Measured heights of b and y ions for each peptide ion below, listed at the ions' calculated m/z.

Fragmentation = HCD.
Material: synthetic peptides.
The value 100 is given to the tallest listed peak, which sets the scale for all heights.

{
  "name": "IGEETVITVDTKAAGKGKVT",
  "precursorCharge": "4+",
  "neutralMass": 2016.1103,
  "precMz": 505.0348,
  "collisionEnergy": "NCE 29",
  "peaks": {"120.07": [5, "y1"],"171.11": [9, "b2"],"197.13": [1, "y6+++"],"219.13": [3, "y2"],"300.16": [5, "b3"],"320.87": [2, "y10+++"],"392.23": [5, "y12+++"],"404.25": [4, "y4"],"425.91": [10, "y13+++"],"430.27": [4, "y9++"],"463.61": [10, "y14+++"],"480.80": [17, "y10++"],"496.63": [2, "y15+++"],"530.25": [7, "b5"],"530.31": [2, "y16+++"],"538.31": [35, "y11++"],"573.33": [3, "y17+++"],"587.84": [36, "y12++"],"589.37": [6, "y6"],"616.34": [4, "y18+++"],"629.31": [21, "b6"],"638.37": [100, "y13++"],"660.40": [5, "y7"],"694.91": [58, "y14++"],"731.44": [8, "y8"],"742.40": [3, "b7"],"743.39": [1, "b15++"],"744.44": [13, "y15++"],"794.97": [13, "y16++"],"859.49": [9, "y17++"],"960.58": [2, "y10"],"1075.61": [3, "y11"]}
}

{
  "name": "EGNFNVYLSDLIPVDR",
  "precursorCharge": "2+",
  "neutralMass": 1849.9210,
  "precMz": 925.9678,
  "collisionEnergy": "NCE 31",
  "peaks": {"175.12": [24, "y1"],"290.15": [3, "y2"],"301.11": [12, "b3"],"448.18": [5, "b4"],"486.27": [100, "y4"],"562.23": [4, "b5"],"599.35": [10, "y5"],"661.29": [8, "b6"],"712.44": [23, "y6"],"824.36": [3, "b7"],"827.46": [11, "y7"],"914.49": [40, "y8"],"937.44": [2, "b8"],"1027.58": [33, "y9"],"1190.64": [81, "y10"],"1289.71": [16, "y11"],"1403.75": [17, "y12"],"1550.82": [2, "y13"]}
}

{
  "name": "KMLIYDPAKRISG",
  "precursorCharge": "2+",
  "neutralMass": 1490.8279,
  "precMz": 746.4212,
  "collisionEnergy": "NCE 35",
  "peaks": {"260.14": [4, "b2"],"364.72": [3, "y7++"],"373.23": [11, "b3"],"432.26": [3, "y4"],"486.31": [6, "b4"],"503.77": [3, "y9++"],"560.31": [2, "y10++"],"616.85": [6, "y11++"],"631.39": [2, "y6"],"649.37": [2, "b5"],"682.37": [3, "y12++"],"728.44": [100, "y7"],"764.40": [5, "b6"],"843.47": [9, "y8"],"1006.53": [21, "y9"],"1119.62": [11, "y10"],"1232.70": [8, "y11"],"1363.74": [3, "y12"]}
}

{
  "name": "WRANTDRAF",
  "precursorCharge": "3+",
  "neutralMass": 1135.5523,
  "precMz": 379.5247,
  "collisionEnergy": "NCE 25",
  "peaks": {"166.09": [28, "y1"],"237.12": [3, "y2"],"305.15": [4, "y5++"],"343.19": [4, "b2"],"362.17": [5, "y6++"],"393.22": [17, "y3"],"414.22": [5, "b3"],"450.73": [7, "b7++"],"475.74": [100, "y8++"],"486.24": [3, "b8++"],"508.25": [32, "y4"],"528.27": [12, "b4"],"609.30": [13, "y5"],"794.38": [6, "y7"]}
}